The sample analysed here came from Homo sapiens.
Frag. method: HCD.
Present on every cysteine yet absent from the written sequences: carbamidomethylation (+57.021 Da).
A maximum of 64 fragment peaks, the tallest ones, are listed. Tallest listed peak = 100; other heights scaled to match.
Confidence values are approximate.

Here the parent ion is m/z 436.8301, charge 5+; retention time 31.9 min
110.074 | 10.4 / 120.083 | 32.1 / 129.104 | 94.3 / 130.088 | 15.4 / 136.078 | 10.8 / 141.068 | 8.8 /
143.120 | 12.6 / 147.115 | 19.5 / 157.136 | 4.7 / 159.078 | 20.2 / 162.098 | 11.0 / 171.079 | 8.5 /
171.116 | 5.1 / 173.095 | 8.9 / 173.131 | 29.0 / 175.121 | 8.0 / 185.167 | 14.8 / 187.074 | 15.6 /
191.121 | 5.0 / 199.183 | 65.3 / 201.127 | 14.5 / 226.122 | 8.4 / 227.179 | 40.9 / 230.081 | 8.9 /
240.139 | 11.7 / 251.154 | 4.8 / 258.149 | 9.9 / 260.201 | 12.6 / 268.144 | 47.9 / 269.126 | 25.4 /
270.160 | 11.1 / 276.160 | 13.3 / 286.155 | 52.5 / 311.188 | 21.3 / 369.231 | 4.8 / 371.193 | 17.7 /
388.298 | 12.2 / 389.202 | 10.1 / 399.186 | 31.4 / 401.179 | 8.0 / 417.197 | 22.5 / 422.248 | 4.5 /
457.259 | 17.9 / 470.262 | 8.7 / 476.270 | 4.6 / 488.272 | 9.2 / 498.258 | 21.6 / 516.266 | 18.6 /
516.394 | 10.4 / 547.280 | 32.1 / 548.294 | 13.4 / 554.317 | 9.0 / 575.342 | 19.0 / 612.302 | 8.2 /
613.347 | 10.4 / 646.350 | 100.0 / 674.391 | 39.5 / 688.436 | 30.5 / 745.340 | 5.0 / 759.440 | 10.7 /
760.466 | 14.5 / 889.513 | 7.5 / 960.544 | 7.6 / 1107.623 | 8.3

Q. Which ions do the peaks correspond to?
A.
120.083,imm(F)
129.104,y1-H2O
130.088,y1-NH3
147.115,y1
260.201,y2
268.144,b2-H2O
269.126,b2-NH3
286.155,b2
388.298,y3
389.202,a3
399.186,b3-H2O
417.197,b3
488.272,a4
498.258,b4-H2O
516.266,b4
516.394,y4
554.317,y9++
612.302,b5-H2O
745.340,b6
760.466,y6
889.513,y7
960.544,y8
1107.623,y9

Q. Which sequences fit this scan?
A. ERMVNDAEKFAEEDKKLK
Match confidence: 99%

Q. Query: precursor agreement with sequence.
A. Referenced to the computed m/z of 436.8261, the error is +9.1 ppm.

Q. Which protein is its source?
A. Endoplasmic reticulum chaperone BiP (HSPA5, P11021), residues 539 to 556.

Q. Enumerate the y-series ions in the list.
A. y1, y2, y3, y4, y6, y7, y8 and y9.